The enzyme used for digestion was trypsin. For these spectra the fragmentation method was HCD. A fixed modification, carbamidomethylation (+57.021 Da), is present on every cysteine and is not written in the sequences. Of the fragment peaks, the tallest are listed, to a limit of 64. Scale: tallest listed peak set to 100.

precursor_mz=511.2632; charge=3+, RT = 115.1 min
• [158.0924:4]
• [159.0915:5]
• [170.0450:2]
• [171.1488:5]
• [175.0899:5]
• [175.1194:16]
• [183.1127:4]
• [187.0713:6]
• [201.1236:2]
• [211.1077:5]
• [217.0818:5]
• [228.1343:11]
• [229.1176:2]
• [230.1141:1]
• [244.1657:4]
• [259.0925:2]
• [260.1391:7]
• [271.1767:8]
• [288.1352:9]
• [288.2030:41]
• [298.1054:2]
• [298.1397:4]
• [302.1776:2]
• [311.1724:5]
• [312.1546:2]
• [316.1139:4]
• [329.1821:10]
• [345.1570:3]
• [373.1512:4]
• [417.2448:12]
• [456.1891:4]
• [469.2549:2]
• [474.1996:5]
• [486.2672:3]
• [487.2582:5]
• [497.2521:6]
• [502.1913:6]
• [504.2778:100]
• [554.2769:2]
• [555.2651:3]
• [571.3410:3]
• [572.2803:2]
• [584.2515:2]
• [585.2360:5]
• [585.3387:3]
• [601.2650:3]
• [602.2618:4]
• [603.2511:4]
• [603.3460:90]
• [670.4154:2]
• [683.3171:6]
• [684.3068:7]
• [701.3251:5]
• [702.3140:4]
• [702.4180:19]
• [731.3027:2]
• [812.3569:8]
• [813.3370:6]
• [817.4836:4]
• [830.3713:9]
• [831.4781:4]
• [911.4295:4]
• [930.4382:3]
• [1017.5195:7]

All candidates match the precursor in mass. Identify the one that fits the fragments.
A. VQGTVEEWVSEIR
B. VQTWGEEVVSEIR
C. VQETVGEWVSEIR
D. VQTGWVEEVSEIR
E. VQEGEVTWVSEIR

The answer is VQTWGEEVVSEIR, option B. Counting the matched b and y ions gives 7 for A, 13 for B, 7 for C, 9 for D and 7 for E.

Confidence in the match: 95%
Peak annotations: 504.2778 = y4 | 603.3460 = y5 | 288.2030 = y2 | 702.4180 = y6 | 175.1194 = y1 | 417.2448 = y3 | 228.1343 = b2 | 329.1821 = b3 | 830.3713 = b7 | 288.1352 = internal-TW | 271.1767 = y2-NH3 | 812.3569 = b7-H2O | 260.1391 = internal-TW-CO | 1017.5195 = y9 | 684.3068 = b6-NH3 | 683.3171 = b6-H2O | 497.2521 = b4-H2O | 502.1913 = internal-WGEE | 813.3370 = b7-NH3 | 187.0713 = internal-GE | 701.3251 = b6 | 211.1077 = b2-NH3 | 311.1724 = b3-H2O | 159.0915 = immonium W | 474.1996 = internal-TWGE | 217.0818 = internal-SE | 373.1512 = internal-WGE | 158.0924 = y1-NH3 | 316.1139 = internal-GEE | 911.4295 = b8-H2O | 585.3387 = y5-H2O | 486.2672 = y4-H2O | 345.1570 = internal-TWG | 201.1236 = internal-EV-CO | 554.2769 = b5-H2O | 298.1054 = internal-GEE-H2O | 229.1176 = internal-EV | 572.2803 = b5 | 302.1776 = y5(2+) | 259.0925 = internal-EE | 312.1546 = b3-NH3 | 230.1141 = internal-QT